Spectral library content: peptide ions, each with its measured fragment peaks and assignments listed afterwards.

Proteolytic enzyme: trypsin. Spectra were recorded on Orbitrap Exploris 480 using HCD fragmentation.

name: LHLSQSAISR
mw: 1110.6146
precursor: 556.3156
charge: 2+
m/z	intensidad	asignación
101.071	6	Q immonium
102.055	5
104.053	18
106.049	6
110.071	19	H immonium
120.081	60
129.102	24
130.086	5
136.076	14
147.112	12
158.101	14
160.095	7
166.061	21
175.119	26	y1
201.124	5
203.102	7
203.121	68
205.116	26
207.112	8
219.149	57
223.155	20	a2
231.119	22
233.112	10
234.123	21
247.144	23
249.124	8
250.123	5
251.150	87	b2
277.118	8
321.155	14
333.214	5
364.233	25	b3
404.251	6
462.267	7
499.774	36	y9++
533.304	7	y5
538.795	5
539.227	5
546.765	8
547.294	5
547.802	5	parent-NH3++
648.328	30
650.336	26
661.361	10	y6
734.367	17
735.370	33
748.395	60	y7
762.356	5
777.369	12
778.376	14
779.380	16
834.414	5
845.404	5
846.404	12
861.477	100	y8
863.412	26
864.412	60
876.402	7
878.419	39
879.424	52
880.425	85
979.493	12
982.527	5
1011.481	23
Posterior probability: 0.99

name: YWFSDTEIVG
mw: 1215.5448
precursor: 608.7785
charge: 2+
m/z	intensidad	asignación
101.071	3
102.055	22	E immonium
120.081	19	F immonium
129.103	8
136.076	27	Y immonium
147.113	6
159.078	4
159.092	9	W immonium
175.108	100	y2
183.115	3
183.149	7
185.129	4
185.165	13	int. IV-CO
187.109	4
189.320	3
191.082	14
199.180	4
201.124	8
213.160	8	int. IV
215.138	4	int. EI-CO
231.098	6	int. TE
241.093	5
243.135	5	int. EI
322.156	15	a2
334.150	4
344.182	7	int. TEI
350.150	29	b2
415.150	5
418.212	4
433.164	7
459.199	4
461.182	3
497.221	11	b3
536.210	5
562.220	9
580.227	12
581.244	4
591.308	4
619.248	4
693.310	8
694.328	5
699.280	12	b5
709.298	5
727.308	5
743.288	6
764.300	5
766.314	5
782.306	19	b6-H2O
800.320	10	b6
800.483	4
801.338	5
807.398	6
839.367	4
856.388	5
864.927	4
866.331	4
884.351	7
901.367	8	a7
911.351	23	b7-H2O
929.368	33	b7
1009.493	6
1024.445	6	b8-H2O
1042.463	7	b8
1103.617	4
Posterior probability: 0.99

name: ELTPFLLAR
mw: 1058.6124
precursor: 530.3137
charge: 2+
m/z	intensidad	asignación
102.055	5	a1
110.071	2
120.081	34	F immonium
129.102	3
136.075	2
147.113	2
171.113	4	int. TP-CO
173.128	2
175.119	12	y1
181.098	2	int. TP-H2O
183.149	47
187.144	3
191.118	37
196.145	4
197.128	9
199.107	2	int. TP
201.124	5
211.144	22
215.139	41	a2
217.133	12	int. PF-CO
219.112	11
224.140	3
225.123	10	b2-H2O
243.133	25	b2
245.127	8	int. PF
246.156	11	y2
268.167	6
280.166	3
298.176	4
316.163	3
326.170	17	b3-H2O
344.183	5	b3
353.254	3
358.211	3	int. PFL
358.726	23	y6++
359.238	18	y3
377.220	2
381.247	3
400.243	4	y7-H2O++
405.210	2
409.251	4	y7++
420.768	38
460.286	13
472.323	20	y4
512.310	2
570.290	2	b5-H2O
573.372	7
619.391	23	y5
630.392	82
699.413	2	y6-NH3
716.445	100	y6
722.388	3
743.477	35
773.473	3
799.470	2
814.408	2
817.492	32	y7
818.313	3
830.472	2
835.467	5
836.481	2
840.528	51
862.437	2
928.489	2
Posterior probability: 0.99